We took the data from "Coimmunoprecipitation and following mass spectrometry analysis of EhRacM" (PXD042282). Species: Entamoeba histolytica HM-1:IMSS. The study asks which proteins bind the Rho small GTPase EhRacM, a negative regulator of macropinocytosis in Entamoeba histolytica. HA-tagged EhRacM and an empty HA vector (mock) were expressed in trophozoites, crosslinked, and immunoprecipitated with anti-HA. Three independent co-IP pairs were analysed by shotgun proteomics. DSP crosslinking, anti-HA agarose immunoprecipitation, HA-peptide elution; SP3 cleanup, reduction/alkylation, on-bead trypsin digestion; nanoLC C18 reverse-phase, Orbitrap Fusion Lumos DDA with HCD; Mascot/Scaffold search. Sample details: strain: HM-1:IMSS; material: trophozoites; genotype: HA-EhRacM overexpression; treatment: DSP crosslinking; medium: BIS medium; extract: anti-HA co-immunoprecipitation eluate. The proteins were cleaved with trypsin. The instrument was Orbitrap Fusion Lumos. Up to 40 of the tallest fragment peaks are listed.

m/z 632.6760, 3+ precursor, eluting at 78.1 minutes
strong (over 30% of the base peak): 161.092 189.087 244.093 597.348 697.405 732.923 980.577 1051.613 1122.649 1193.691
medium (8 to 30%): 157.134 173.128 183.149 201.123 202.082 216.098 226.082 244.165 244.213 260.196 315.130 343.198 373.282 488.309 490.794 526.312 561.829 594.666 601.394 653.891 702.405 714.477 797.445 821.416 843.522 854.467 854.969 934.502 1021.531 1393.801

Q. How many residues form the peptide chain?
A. Residue count: 18.

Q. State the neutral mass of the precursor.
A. 1895.006 Da; that is (m/z − 1.00728) times 3.

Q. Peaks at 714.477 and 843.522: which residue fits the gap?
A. The observed gap, 129.045, agrees with the residue mass of glutamate (E), 129.043.

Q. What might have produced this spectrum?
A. TSNEASIAAAHEIIDLIK (high, 99%)

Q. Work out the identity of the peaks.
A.
* 161.092 = a2
* 173.128 = internal SI-CO
* 189.087 = b2
* 201.123 = internal SI
* 202.082 = internal SN
* 216.098 = internal NE-CO
* 226.082 = internal NE-H2O
* 244.093 = internal NE
* 260.196 = y2
* 315.130 = internal NEA
* 343.198 = internal ASIA
* 373.282 = y3
* 488.309 = y4
* 490.794 = y8(2+)
* 526.312 = y9(2+)
* 561.829 = y10(2+)
* 597.348 = y11(2+)
* 601.394 = y5
* 653.891 = y12(2+)
* 697.405 = y13(2+)
* 714.477 = y6
* 732.923 = y14(2+)
* 797.445 = y15(2+)
* 843.522 = y7
* 854.467 = y16(2+)
* 854.969 = y16(2+)+i
* 980.577 = y8
* 1051.613 = y9
* 1122.649 = y10
* 1193.691 = y11
* 1393.801 = y13

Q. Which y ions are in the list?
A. y2, y3, y4, y5, y6, y7, y8, y9, y10, y11, y12, y13, y14, y15 and y16.

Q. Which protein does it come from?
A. Glucosamine-6-phosphate isomerase, putative (EHI_174640, C4LZK9), residues 31 to 48.

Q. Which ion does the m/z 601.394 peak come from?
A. m/z 601.394 is identified as y5, representing the last 5 residues (IDLIK), charge 1+.